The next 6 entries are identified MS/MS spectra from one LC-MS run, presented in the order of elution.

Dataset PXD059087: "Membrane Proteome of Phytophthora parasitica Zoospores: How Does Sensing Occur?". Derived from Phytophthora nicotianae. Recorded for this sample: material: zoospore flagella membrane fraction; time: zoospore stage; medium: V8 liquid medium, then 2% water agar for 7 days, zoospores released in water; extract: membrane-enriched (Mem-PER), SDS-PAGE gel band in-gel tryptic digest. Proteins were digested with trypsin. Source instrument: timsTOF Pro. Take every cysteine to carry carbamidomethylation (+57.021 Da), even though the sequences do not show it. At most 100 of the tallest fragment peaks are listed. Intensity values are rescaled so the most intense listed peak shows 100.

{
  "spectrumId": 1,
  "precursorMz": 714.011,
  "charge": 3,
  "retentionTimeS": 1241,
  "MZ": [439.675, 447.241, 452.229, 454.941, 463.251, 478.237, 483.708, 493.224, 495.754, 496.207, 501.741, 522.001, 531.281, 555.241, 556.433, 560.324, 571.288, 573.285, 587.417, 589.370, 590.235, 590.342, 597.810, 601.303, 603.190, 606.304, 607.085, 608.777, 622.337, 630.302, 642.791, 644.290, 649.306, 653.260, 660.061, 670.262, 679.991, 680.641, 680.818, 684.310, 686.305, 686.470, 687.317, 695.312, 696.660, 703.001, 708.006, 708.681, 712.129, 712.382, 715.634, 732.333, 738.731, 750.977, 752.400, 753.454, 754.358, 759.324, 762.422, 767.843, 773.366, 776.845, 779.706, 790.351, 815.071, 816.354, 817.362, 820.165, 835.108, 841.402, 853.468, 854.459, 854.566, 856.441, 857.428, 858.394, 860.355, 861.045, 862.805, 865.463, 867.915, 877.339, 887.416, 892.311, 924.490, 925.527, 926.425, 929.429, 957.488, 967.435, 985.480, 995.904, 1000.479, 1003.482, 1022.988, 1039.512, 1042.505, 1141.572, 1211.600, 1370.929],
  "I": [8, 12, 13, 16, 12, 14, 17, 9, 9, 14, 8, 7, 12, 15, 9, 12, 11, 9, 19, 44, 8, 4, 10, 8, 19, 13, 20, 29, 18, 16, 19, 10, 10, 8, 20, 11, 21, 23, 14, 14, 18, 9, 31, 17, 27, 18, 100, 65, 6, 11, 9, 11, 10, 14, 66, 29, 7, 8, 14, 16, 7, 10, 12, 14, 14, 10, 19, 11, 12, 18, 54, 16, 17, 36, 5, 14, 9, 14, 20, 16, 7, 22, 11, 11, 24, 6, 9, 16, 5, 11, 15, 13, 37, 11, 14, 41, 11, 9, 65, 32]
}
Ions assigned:
p-H2O^3+	708.006
y6	752.400
y11	1211.600
y9	1039.512
b9	1000.479
b11^2+	608.777
y8	924.490
b13-NH3^2+	686.305
b8	929.429
b14-NH3^2+	767.843
y11^2+	606.304
b12^2+	644.290
b7	816.354
b6	759.324
Candidates, best first: {"NKNNQCGIATDATYPIMTK": "90%"}
PTMs: only the fixed ones; Chemical formula: C89H146N26O31S2; Theoretical neutral mass: 2139.0089 Da; Cleavages seen: 8 of 18; Neutral mass: 2139.011 Da

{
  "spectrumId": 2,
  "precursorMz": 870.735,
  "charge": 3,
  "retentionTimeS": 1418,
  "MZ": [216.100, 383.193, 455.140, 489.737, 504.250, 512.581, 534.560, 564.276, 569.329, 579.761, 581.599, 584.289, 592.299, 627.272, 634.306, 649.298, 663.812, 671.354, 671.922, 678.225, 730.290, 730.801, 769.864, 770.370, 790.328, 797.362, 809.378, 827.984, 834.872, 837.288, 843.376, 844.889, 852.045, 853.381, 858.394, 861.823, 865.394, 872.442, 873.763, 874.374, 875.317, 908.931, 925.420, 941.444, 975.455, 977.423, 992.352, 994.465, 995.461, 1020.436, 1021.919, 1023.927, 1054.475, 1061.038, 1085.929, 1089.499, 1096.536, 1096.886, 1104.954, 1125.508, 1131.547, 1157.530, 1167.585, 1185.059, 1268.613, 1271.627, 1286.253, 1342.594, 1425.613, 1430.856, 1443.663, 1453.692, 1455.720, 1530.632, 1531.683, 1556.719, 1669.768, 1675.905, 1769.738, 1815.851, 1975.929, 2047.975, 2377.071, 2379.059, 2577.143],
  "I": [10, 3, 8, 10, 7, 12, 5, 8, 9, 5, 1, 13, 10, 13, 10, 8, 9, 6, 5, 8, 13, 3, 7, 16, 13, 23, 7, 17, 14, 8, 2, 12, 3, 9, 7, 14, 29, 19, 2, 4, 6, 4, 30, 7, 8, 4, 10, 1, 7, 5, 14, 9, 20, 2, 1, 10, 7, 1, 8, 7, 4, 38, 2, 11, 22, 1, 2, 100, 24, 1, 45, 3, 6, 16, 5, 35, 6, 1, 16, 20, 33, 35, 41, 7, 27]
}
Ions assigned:
b11	1342.594
b12	1443.663
b20	2377.071
b9	1157.530
b17	2047.975
b13	1556.719
y8	925.420
b12-H2O	1425.613
y7	797.362
y11	1268.613
y9	1054.475
b13-NH3^2+	770.370
b14-NH3^2+	834.872
y10^2+	584.289
b10-H2O^2+	627.272
y6	634.306
b5-H2O	649.298
b13-H2O^2+	769.864
b8-NH3	977.423
y13	1453.692
b14^2+	843.376
b8	994.465
Candidates, best first: {"HHQTYVNNYNATLEQYAEAESK": "90%"}
PTMs: none; Chemical formula: C113H164N32O40; Theoretical neutral mass: 2609.1783 Da; Cleavages seen: 10 of 21; Neutral mass: 2609.183 Da

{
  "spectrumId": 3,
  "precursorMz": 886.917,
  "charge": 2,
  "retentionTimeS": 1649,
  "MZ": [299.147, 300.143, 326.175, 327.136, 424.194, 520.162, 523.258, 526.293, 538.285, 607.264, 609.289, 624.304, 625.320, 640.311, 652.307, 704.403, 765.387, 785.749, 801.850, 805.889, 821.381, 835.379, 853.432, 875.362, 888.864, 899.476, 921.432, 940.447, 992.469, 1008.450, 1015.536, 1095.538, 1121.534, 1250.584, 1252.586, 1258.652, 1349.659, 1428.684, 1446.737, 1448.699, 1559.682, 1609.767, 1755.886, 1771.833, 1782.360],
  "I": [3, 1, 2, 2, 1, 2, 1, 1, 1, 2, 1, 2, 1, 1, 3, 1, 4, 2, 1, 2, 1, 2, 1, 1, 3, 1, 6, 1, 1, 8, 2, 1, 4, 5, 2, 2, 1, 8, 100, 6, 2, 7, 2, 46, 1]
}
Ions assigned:
y13-H2O	1428.684
y9	1008.450
y14	1609.767
y8	921.432
y11	1250.584
b6	765.387
y10	1121.534
a2	299.147
b5	652.307
int. PVE	326.175
a5	624.304
y5	607.264
b2	327.136
b4	523.258
int. PVEIS	526.293
b3	424.194
y12	1349.659
Candidates, best first: {"YYPVEISSNLSDEEK": "99%"}
PTMs: none; Chemical formula: C78H117N17O30; Theoretical neutral mass: 1771.8152 Da; Cleavages seen: 8 of 14; Neutral mass: 1771.819 Da

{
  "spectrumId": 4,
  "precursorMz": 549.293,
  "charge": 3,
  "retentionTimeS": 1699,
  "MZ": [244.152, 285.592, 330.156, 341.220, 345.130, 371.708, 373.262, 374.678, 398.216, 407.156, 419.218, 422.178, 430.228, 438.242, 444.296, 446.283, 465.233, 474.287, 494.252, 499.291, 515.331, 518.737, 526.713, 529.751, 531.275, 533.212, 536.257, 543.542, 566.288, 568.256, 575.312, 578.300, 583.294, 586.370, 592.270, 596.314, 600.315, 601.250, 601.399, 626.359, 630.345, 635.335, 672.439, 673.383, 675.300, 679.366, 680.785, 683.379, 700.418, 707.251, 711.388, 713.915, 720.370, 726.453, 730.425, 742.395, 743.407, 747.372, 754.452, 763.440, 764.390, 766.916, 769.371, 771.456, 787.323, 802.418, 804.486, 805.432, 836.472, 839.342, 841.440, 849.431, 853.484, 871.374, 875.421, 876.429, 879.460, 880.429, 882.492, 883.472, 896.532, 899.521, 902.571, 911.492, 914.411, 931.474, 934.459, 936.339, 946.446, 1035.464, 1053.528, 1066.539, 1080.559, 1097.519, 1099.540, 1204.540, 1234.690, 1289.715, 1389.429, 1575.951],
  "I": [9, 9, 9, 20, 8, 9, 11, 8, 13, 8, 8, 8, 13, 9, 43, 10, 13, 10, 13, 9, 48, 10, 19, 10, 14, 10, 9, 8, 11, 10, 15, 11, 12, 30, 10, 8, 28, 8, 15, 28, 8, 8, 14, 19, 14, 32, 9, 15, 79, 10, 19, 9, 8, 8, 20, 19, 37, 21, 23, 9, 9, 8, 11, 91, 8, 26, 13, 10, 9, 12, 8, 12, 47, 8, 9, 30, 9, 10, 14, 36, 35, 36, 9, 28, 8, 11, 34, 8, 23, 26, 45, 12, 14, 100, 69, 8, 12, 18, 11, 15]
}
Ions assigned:
y8	771.456
y7	700.418
y5	515.331
y4	444.296
y9	899.521
y6	586.370
b9	946.446
b7	747.372
int. AAVV	341.220
y7-NH3	683.379
y9-NH3	882.492
y3	373.262
b8	875.421
Candidates, best first: {"VTAEQAFQANAAAVVR": "90%"}
PTMs: none; Chemical formula: C71H116N22O23; Theoretical neutral mass: 1644.8584 Da; Cleavages seen: 7 of 15; Neutral mass: 1644.857 Da

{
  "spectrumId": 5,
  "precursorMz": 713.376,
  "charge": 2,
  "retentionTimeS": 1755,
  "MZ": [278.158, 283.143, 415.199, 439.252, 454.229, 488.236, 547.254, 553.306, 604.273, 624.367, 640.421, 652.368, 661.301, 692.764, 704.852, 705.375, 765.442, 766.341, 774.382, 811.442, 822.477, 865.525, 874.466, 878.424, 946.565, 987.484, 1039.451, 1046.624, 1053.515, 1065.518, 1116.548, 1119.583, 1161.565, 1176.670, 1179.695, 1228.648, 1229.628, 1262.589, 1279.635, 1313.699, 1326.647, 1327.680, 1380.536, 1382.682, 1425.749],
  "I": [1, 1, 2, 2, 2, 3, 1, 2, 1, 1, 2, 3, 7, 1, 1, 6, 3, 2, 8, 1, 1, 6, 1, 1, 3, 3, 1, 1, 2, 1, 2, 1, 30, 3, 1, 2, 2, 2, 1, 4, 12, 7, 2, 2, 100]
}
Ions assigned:
p	1425.749
y13	1326.647
y8	774.382
y7	661.301
b6	652.368
b7	765.442
y10	987.484
b13-NH3	1262.589
y12	1229.628
b4	439.252
b5	553.306
y11	1116.548
int. PIEN	454.229
p-NH3^2+	704.852
y5	547.254
b8	822.477
y6	604.273
b13	1279.635
y2	278.158
Candidates, best first: {"VPIENVLGGGPDMK": "99%"}
PTMs: none; Chemical formula: C62H104N16O20S; Theoretical neutral mass: 1424.7334 Da; Cleavages seen: 11 of 13; Neutral mass: 1424.737 Da

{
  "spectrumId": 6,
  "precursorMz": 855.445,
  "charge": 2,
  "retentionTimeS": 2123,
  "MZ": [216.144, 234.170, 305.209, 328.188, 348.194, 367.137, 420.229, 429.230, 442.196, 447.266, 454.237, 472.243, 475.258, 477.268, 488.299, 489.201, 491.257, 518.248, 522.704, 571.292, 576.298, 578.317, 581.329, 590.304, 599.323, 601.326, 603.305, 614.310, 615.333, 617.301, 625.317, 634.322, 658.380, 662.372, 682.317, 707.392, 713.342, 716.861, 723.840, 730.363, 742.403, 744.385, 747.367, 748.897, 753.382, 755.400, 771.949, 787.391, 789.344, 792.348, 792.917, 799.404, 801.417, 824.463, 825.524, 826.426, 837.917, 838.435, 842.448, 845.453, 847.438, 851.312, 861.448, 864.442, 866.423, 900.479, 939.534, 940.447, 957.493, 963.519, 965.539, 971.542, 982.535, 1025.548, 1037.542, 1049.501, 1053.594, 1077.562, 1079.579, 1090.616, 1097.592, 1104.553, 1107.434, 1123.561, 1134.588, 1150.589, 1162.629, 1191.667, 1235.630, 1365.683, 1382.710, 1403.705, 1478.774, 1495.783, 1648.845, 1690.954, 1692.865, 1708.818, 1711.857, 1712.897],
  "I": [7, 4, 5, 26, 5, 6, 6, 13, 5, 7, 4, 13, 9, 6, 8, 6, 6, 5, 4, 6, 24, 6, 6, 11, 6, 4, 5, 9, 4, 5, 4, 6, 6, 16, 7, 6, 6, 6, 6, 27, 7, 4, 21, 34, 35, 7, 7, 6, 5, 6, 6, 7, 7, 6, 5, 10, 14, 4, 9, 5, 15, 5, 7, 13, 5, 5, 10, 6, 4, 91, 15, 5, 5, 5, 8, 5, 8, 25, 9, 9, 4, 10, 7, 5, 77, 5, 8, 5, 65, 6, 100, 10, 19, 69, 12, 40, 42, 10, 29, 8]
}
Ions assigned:
y12	1382.710
y8	963.519
y10	1134.588
y13	1495.783
y11	1235.630
y6	753.382
b3	328.188
y9	1077.562
b5	576.298
b7	747.367
y13-NH3	1478.774
b4	475.258
y12-NH3	1365.683
Candidates, best first: {"DVLFTGNPIYENLSK": "99%"}
PTMs: none; Chemical formula: C78H120N18O25; Theoretical neutral mass: 1708.8672 Da; Cleavages seen: 7 of 14; Neutral mass: 1708.875 Da